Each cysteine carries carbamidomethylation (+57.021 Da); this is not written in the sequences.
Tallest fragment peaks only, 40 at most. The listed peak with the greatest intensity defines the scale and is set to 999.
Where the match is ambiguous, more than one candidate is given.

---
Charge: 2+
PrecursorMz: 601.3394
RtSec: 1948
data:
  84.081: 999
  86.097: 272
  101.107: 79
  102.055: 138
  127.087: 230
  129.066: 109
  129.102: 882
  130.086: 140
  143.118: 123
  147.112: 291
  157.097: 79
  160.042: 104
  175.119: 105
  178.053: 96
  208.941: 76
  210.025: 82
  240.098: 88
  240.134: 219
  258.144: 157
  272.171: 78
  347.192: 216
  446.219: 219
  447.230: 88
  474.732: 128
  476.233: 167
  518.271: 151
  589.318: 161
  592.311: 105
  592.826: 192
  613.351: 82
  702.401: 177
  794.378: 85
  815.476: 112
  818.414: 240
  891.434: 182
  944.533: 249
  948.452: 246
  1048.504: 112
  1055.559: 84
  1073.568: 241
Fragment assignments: y1 at 147.112 | y3 at 347.192 | y4 at 476.233 | y5 at 589.318 | y6 at 702.401 | y8 at 944.533 | y9 at 1073.568 | b2 at 258.144 | b5 at 613.351 | b9 at 1055.559 | y1-H2O at 129.102 | y1-NH3 at 130.086 | b2-H2O at 240.134 | a1 at 101.107 | precursor-NH3(2+) at 592.826 | Imm-K-NH3 at 84.081 | Imm-L/I at 86.097 | Imm-E at 102.055
Candidate sequences:
- KEELLIEAEK - 0.99
Calculated mass: 1200.6602 Da
Bond coverage: 7 of 9

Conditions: This sample is of Amycolatopsis mediterranei S699 origin. Conditions of this sample: material: cells. Proteins were cut into peptides with trypsin. Data acquired on Q Exactive.